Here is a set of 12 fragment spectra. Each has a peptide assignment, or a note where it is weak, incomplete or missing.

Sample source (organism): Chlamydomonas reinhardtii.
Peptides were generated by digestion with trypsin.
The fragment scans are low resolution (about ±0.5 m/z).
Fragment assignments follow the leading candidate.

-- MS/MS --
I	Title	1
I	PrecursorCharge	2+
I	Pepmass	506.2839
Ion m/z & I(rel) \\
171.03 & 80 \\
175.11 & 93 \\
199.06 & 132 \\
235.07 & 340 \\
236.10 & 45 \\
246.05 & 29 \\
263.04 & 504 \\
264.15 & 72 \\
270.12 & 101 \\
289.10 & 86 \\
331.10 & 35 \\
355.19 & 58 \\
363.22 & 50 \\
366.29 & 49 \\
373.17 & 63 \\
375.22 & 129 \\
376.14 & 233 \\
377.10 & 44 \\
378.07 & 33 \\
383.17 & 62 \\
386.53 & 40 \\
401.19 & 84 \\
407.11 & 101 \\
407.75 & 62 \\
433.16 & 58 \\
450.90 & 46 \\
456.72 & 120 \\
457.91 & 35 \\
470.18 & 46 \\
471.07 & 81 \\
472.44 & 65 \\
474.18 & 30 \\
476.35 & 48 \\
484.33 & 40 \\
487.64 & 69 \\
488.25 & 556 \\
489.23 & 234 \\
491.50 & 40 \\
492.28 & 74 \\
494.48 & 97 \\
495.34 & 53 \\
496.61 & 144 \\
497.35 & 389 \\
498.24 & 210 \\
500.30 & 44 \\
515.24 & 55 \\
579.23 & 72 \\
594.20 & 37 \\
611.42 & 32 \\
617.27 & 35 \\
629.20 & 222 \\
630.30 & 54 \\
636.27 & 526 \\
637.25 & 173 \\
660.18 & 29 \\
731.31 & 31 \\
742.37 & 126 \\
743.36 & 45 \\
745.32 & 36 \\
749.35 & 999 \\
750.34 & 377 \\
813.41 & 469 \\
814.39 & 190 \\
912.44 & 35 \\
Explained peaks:
y1: 175.11
y3: 401.19
y4: 515.24
y5: 629.20
y6: 742.37
y7: 813.41
y7^2: 407.11
y8: 912.44
y8^2: 456.72
b2: 199.06
b3: 270.12
b6: 611.42
a2: 171.03
y5+i: 630.30
y6+i: 743.36
y7+i: 814.39
Peptide matches:
- VVAINNPER: 0.99
PTMs: none
Calculated monoisotopic mass: 1010.5509 Da
Error: +2.3 ppm
Cleavages seen: 7 of 8

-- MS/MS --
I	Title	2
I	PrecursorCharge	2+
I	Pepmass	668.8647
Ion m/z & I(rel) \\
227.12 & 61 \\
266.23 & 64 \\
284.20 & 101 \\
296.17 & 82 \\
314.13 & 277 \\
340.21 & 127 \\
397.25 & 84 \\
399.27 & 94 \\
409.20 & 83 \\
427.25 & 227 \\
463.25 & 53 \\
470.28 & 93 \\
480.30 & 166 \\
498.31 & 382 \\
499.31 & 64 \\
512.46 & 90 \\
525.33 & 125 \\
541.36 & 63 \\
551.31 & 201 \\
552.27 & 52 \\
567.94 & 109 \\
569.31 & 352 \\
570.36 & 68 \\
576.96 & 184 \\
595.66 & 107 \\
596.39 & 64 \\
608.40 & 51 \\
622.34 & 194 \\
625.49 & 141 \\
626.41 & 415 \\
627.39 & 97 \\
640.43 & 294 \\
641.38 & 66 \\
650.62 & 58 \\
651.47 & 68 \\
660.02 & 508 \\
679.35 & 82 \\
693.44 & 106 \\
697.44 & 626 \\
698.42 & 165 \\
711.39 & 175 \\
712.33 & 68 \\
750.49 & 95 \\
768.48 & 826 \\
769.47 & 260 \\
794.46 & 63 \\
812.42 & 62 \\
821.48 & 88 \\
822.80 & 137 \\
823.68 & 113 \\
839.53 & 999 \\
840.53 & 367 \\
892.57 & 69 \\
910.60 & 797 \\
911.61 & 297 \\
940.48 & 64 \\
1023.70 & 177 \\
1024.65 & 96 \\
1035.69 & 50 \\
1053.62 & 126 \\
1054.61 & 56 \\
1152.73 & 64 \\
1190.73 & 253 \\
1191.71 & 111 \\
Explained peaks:
y2: 284.20
y3: 397.25
y4: 525.33
y5: 626.41
y6: 697.44
y7: 768.48
y8: 839.53
y9: 910.60
y10: 1023.70
y10^2: 512.46
y11: 1152.73
y11^2: 576.96
y12^2: 625.49
b3: 314.13
b4: 427.25
b5: 498.31
b6: 569.31
b7: 640.43
b8: 711.39
b9: 812.42
b10: 940.48
b11: 1053.62
b12: 1190.73
y2-18: 266.23
y5-18: 608.40
y7-18: 750.49
y8-18: 821.48
y9-18: 892.57
b3-18: 296.17
b4-18: 409.20
b5-18: 480.30
b6-18: 551.31
b7-18: 622.34
b8-18: 693.44
b9-18: 794.46
b11-18: 1035.69
a4: 399.27
a5: 470.28
a6: 541.36
parent-18^2: 660.02
b5+i: 499.31
b6-18+i: 552.27
b6+i: 570.36
y5+i: 627.39
b7+i: 641.38
y6+i: 698.42
b8+i: 712.33
y7+i: 769.47
y8+i: 840.53
y9+i: 911.61
y10+i: 1024.65
b11+i: 1054.61
b12+i: 1191.71
Peptide matches:
- SPELAAAATQLHK: 0.99
PTMs: none
Calculated monoisotopic mass: 1335.7147 Da
Error: +0.1 ppm
Cleavages seen: 12 of 12

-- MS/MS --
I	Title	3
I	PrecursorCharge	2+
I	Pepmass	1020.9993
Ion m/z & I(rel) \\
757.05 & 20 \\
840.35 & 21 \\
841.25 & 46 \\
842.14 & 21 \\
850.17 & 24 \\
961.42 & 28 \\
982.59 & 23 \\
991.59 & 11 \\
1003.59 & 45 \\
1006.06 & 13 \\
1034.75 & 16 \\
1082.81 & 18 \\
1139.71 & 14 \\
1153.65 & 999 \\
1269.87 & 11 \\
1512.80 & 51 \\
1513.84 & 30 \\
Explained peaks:
y16: 1512.80
y16^2: 757.05
y17^2: 850.17
y17-18^2: 841.25
y16+i: 1513.84
Peptide matches:
- LGTAWPFEGGAQAGQSGPGPR: 0.60

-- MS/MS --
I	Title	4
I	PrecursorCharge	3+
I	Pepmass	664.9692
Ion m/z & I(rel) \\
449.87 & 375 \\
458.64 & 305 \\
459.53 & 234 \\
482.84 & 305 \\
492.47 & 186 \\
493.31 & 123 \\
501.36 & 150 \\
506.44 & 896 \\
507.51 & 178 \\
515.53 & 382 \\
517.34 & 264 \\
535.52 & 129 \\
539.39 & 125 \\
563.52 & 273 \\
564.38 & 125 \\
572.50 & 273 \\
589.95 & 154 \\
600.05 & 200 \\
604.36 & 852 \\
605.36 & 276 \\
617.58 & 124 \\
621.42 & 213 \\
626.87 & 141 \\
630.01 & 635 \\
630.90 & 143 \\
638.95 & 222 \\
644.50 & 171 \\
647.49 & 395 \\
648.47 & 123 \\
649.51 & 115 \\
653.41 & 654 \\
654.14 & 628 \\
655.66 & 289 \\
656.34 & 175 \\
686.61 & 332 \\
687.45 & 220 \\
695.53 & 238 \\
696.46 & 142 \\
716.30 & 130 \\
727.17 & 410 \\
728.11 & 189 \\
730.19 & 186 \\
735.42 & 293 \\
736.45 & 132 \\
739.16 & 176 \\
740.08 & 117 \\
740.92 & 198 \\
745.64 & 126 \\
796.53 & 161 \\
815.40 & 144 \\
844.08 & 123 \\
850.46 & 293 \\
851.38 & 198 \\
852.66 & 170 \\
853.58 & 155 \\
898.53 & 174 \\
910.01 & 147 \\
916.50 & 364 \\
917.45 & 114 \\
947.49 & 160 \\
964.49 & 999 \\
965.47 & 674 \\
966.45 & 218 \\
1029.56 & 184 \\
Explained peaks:
y4: 517.34
y5: 604.36
y6: 735.42
y7: 850.46
y8: 964.49
y8^2: 482.84
y9^2: 539.39
y10^2: 589.95
b7: 815.40
b8: 916.50
b8^2: 458.64
b9: 1029.56
b9^2: 515.53
b10^2: 572.50
b11^2: 630.01
b12^2: 695.53
b13^2: 739.16
b14^2: 796.53
b16^2: 910.01
b8-18^2: 449.87
b9-18^2: 506.44
y5+i: 605.36
y6+i: 736.45
y7+i: 851.38
b8+i: 917.45
y8+i: 965.47
Peptide matches:
- THVMMTNTLNDMSDLNR: 0.99
PTMs: none
Calculated monoisotopic mass: 1991.8863 Da
Error: -0.3 ppm
Cleavages seen: 9 of 16

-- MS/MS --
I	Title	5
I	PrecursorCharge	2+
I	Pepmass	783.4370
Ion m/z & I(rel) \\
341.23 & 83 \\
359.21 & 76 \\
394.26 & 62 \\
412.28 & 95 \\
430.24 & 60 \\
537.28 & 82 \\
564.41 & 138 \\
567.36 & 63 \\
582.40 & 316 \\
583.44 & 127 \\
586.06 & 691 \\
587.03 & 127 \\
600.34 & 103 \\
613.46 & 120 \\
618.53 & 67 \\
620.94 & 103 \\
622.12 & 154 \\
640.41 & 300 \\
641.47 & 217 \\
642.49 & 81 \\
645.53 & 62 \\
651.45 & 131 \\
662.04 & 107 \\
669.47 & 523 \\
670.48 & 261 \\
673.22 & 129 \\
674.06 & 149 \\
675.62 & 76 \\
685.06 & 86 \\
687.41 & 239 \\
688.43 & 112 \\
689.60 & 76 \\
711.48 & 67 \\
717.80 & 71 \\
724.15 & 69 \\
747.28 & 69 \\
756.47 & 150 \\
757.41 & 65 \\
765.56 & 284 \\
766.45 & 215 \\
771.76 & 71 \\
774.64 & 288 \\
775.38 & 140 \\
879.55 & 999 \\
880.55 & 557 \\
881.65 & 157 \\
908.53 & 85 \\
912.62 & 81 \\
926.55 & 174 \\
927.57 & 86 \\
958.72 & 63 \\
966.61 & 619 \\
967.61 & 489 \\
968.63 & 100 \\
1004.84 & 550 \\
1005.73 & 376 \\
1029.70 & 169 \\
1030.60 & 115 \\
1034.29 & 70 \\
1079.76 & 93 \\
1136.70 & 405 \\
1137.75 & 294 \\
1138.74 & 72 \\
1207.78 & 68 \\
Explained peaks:
y3: 359.21
y6: 640.41
y7: 711.48
y9: 879.55
y10: 966.61
y11: 1079.76
y12: 1136.70
y13^2: 618.53
b7: 600.34
b8: 687.41
b11: 926.55
b14: 1207.78
y3-18: 341.23
b7-18: 582.40
b11-18: 908.53
a9: 756.47
b5-18 or y4-18: 412.28
parent-18^2: 774.64
b7-18+i: 583.44
b8+i: 688.43
y9+i: 880.55
b11+i: 927.57
y10+i: 967.61
y12+i: 1137.75
Peptide matches:
- GTATVGLSPAAPLASPR: 0.99
PTMs: none
Calculated monoisotopic mass: 1564.8573 Da
Error: +1.4 ppm
Cleavages seen: 8 of 16

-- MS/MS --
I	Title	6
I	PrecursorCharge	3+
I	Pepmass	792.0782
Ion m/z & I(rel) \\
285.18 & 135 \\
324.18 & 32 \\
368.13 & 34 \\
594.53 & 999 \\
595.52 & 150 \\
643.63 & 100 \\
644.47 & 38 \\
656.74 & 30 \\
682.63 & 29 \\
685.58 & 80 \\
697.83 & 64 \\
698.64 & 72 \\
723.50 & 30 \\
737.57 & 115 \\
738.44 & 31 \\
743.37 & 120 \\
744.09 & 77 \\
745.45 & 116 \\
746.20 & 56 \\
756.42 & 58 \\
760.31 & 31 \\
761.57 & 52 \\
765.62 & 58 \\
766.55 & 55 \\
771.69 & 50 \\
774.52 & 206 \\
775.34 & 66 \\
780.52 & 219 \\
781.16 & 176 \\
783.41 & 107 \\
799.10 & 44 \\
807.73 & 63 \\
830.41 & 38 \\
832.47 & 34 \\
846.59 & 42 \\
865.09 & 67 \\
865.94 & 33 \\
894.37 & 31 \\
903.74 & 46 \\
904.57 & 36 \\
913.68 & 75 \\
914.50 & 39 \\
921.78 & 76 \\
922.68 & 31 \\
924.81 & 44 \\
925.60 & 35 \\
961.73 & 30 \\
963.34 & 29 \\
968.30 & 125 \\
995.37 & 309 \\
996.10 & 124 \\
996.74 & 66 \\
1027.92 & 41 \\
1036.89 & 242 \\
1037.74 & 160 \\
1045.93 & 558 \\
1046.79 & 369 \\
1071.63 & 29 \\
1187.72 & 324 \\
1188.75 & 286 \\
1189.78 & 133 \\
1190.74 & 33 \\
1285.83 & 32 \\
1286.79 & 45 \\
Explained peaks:
y7: 846.59
y14^2: 807.73
y15^2: 865.09
y16^2: 921.78
y17^2: 995.37
y18^2: 1045.93
b2: 285.18
b3-18: 368.13
y11^2 or b11^2: 643.63
y18-18^2 or y18-17^2: 1036.89
Peptide matches:
- FHTFLDQSLPVKDHYLTQGK: 0.99
PTMs: none
Calculated monoisotopic mass: 2373.2117 Da
Error: +0.4 ppm
Cleavages seen: 6 of 19

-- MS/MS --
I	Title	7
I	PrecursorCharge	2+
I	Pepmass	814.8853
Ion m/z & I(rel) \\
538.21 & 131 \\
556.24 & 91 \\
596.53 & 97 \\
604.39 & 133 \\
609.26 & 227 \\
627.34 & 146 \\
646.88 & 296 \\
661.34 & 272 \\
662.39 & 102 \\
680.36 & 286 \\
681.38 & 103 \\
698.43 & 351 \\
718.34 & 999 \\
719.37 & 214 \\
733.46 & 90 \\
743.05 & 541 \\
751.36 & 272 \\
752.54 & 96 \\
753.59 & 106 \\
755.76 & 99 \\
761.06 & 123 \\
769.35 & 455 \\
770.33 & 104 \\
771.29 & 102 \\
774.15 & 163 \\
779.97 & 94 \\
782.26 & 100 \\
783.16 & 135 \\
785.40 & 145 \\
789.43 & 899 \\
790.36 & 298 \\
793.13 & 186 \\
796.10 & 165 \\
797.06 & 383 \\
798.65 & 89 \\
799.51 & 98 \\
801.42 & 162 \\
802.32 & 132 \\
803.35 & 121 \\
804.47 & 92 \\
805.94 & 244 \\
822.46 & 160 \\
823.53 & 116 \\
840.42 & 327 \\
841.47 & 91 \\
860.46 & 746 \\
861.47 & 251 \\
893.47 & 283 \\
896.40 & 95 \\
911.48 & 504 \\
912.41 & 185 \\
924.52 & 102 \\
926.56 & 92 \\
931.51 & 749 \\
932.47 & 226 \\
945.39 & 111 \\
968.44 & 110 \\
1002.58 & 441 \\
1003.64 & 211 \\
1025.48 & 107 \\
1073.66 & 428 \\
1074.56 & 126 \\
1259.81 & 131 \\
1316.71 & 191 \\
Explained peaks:
y7: 604.39
y8: 661.34
y9: 718.34
y10: 789.43
y11: 860.46
y12: 931.51
y13: 1002.58
y14: 1073.66
y17: 1316.71
y19^2: 743.05
b7: 556.24
b8: 627.34
b9: 698.43
b10: 769.35
b11: 840.42
b12: 911.48
b13: 968.44
b14: 1025.48
b7-18: 538.21
b8-18: 609.26
b9-18: 680.36
b10-18: 751.36
b11-18: 822.46
b12-18: 893.47
parent-18^2: 805.94
y8+i: 662.39
b9-18+i: 681.38
y9+i: 719.37
b10-18+i: 752.54
b10+i: 770.33
y10+i: 790.36
b11+i: 841.47
y11+i: 861.47
b12+i: 912.41
y12+i: 932.47
y13+i: 1003.64
y14+i: 1074.56
Peptide matches:
- SGPAGGEAAAAAGGSNGAGAK: 0.99
PTMs: none
Calculated monoisotopic mass: 1627.7550 Da
Error: +0.6 ppm
Cleavages seen: 10 of 20

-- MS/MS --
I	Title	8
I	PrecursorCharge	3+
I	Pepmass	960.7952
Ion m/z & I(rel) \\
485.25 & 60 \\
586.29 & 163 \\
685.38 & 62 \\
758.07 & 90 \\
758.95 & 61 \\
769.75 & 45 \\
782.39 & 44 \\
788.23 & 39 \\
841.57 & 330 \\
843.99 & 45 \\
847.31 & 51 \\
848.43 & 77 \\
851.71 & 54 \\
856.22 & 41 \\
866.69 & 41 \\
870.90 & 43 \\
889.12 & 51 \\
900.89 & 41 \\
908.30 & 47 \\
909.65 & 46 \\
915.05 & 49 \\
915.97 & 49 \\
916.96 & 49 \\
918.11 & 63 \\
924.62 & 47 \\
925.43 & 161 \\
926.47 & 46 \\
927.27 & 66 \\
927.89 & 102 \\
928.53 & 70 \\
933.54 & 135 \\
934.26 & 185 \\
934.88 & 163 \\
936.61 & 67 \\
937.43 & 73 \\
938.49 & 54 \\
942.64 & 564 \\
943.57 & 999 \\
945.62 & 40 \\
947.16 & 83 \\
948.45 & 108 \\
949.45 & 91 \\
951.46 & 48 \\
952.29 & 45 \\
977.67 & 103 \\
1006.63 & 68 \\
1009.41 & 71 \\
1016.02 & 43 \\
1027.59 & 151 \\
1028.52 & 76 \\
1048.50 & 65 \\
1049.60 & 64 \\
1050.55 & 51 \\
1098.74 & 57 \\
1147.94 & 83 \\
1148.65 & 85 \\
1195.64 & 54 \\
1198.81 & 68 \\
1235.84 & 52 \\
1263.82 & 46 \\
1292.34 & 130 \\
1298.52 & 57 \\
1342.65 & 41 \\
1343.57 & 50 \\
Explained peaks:
y3: 485.25
y4: 586.29
y5: 685.38
y6: 848.43
y7: 977.67
y8: 1048.50
y9: 1195.64
y10: 1342.65
y16^2: 927.89
y18^2: 1006.63
b8: 782.39
b11: 1027.59
b23^2: 1147.94
b20-18^2: 943.57
a9: 841.57
b11+i: 1028.52
Peptide matches:
- VWPGLASASSAPSNAAAFM(+15.99)AEYVTFYR: 0.90
PTMs: oxidation on M19
Calculated monoisotopic mass: 2879.3589 Da
Error: +1.7 ppm
Cleavages seen: 11 of 26

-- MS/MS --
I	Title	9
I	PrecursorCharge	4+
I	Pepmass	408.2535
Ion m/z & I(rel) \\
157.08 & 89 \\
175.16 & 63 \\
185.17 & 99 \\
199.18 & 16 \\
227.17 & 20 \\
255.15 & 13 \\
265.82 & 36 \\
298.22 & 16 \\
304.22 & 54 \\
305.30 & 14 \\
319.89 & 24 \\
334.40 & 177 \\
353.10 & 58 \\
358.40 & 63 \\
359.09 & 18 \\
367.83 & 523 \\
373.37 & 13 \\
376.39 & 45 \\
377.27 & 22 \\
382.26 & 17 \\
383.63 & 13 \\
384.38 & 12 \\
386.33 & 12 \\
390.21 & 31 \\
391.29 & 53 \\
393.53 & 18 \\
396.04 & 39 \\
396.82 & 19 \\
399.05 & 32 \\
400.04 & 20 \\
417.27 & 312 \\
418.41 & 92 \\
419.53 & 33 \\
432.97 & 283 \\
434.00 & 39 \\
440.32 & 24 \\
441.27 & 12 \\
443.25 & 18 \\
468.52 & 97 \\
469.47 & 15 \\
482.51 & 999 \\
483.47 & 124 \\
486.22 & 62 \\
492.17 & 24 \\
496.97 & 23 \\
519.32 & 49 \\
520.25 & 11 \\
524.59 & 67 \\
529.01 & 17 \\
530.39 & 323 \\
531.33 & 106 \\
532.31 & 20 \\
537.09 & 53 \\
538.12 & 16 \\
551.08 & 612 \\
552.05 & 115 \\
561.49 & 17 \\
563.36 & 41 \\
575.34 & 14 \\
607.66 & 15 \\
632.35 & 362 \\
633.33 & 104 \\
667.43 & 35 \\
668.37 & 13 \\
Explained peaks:
y1: 175.16
y2: 304.22
y3: 417.27
y4: 530.39
y5: 667.43
y5^2: 334.40
y8^2: 496.97
b6^2: 376.39
b7^2: 432.97
b8^2: 482.51
b9^2: 551.08
y1-18 or b2^2: 157.08
y3+i: 418.41
y4+i: 531.33
y5+i: 668.37
Peptide matches:
- RRPVELLVHILER: 0.99
PTMs: none
Calculated monoisotopic mass: 1628.9838 Da
Error: +0.6 ppm
Cleavages seen: 8 of 12

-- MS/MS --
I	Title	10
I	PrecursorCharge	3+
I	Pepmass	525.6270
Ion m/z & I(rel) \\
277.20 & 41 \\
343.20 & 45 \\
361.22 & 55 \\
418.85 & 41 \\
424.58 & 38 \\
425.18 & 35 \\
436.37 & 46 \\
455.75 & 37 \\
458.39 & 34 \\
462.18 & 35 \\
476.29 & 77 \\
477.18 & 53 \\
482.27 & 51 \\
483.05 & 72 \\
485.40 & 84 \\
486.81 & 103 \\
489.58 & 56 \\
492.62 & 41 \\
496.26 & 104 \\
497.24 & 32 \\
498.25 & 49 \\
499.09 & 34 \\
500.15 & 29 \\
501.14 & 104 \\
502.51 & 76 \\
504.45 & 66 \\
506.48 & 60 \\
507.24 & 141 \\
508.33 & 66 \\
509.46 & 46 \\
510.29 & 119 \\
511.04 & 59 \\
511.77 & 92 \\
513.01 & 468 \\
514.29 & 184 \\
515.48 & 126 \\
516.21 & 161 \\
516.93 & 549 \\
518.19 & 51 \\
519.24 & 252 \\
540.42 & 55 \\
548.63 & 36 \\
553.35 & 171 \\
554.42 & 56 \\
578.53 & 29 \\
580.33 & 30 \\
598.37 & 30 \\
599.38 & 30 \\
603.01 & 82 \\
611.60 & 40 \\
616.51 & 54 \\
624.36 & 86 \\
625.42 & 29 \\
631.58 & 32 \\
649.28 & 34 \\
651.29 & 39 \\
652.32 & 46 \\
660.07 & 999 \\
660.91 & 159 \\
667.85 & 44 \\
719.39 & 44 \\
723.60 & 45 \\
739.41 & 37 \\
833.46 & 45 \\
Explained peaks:
y3: 343.20
y5: 553.35
y6: 624.36
y7: 739.41
y13^2: 660.07
b5: 425.18
b6: 496.26
b11^2: 511.77
b6+i: 497.24
y5+i: 554.42
y6+i: 625.42
Peptide matches:
- AGKPAAPKDDAPLPAR: 0.99
PTMs: none
Calculated monoisotopic mass: 1573.8576 Da
Error: +1.0 ppm
Cleavages seen: 7 of 15

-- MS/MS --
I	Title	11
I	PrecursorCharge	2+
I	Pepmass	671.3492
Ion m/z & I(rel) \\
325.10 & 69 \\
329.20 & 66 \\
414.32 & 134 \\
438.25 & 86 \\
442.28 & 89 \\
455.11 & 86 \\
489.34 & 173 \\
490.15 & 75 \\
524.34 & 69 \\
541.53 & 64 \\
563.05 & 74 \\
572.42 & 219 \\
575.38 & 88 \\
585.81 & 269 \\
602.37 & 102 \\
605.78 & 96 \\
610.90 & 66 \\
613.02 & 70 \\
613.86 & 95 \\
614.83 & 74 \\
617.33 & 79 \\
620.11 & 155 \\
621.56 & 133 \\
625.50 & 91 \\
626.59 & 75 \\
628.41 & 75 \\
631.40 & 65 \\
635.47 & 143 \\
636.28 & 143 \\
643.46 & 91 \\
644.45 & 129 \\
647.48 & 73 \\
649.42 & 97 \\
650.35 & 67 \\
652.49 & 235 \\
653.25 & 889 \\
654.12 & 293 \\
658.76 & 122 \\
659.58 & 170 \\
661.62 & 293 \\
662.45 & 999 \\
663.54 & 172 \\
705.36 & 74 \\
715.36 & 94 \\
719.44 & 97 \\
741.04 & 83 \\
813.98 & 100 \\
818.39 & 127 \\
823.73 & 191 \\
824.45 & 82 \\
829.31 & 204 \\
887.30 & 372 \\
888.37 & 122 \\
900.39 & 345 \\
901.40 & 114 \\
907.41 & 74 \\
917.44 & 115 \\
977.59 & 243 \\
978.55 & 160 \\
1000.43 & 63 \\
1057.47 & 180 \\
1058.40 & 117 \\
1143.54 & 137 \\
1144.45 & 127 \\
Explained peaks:
y3: 329.20
y6: 628.41
y7: 715.36
y8: 829.31
y9: 900.39
y11: 1143.54
y11^2: 572.42
a4: 414.32
y4 or b4: 442.28
parent-18^2: 662.45
y9+i: 901.40
Peptide matches:
- VVGWANSGELGPR: 0.99
PTMs: none
Calculated monoisotopic mass: 1340.6837 Da
Error: +0.1 ppm
Cleavages seen: 6 of 12

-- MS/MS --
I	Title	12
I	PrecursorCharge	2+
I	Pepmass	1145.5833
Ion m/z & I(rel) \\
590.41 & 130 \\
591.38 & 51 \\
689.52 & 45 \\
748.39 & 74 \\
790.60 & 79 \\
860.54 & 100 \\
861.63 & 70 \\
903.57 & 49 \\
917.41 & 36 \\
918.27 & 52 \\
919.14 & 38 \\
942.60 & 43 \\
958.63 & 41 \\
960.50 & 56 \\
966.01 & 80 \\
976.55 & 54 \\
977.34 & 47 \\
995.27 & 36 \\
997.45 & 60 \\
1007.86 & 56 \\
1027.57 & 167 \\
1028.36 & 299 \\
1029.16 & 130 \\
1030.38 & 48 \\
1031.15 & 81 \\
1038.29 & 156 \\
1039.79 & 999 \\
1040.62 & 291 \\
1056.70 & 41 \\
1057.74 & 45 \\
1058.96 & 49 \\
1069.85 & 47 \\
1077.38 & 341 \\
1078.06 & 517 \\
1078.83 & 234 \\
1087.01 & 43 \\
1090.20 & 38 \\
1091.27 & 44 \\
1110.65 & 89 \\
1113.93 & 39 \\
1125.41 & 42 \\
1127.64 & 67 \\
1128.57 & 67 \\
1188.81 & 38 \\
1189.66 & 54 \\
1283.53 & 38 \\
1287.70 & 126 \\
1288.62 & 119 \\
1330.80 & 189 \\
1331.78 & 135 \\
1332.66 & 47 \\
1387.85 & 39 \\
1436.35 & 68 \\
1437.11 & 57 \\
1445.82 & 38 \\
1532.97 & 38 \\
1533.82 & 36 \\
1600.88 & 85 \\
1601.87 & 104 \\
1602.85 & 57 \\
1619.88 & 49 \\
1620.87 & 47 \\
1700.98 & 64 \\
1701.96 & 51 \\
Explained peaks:
y6: 590.41
y7: 689.52
y8: 790.60
y9: 903.57
y13: 1330.80
y14: 1445.82
y15: 1532.97
y16: 1619.88
y20^2: 1039.79
b9: 960.50
b10: 1057.74
b13: 1387.85
b15: 1601.87
b16: 1700.98
b9-18: 942.60
y6+i: 591.38
y13+i: 1331.78
y15+i: 1533.82
y16+i: 1620.87
b16+i: 1701.96
Peptide matches:
- LVPTM(+15.99)LSSDPTNDITVGSASLR: 0.90
PTMs: oxidation on M5
Calculated monoisotopic mass: 2289.1522 Da
Error: -0.1 ppm
Cleavages seen: 10 of 21